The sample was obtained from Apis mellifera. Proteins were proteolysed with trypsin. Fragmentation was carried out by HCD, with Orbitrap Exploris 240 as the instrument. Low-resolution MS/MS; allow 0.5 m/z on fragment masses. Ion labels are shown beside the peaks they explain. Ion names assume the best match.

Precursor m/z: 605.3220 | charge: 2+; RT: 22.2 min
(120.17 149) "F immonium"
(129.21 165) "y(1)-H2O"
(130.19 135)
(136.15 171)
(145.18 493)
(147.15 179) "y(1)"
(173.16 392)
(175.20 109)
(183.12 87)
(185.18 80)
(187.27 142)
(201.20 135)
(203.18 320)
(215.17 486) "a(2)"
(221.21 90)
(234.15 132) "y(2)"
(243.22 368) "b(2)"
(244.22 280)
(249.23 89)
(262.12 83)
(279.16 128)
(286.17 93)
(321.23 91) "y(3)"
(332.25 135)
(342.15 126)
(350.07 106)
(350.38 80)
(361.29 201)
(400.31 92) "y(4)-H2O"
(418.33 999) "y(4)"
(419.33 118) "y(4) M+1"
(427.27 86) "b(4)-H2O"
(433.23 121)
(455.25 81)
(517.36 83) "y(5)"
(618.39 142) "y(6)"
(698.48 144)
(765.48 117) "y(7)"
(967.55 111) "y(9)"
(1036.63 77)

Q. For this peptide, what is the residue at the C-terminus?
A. Lysine, symbol K.

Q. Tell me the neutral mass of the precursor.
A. A neutral mass of 1208.629 Da follows from (m/z − 1.00728) × 2.

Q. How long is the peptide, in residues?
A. 11 residues in total.

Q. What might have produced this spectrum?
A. IETTFTVPSSK - 99%

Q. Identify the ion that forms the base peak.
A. m/z 418.33 is assigned as y(4), that is, the last 4 residues (PSSK), charge 1+.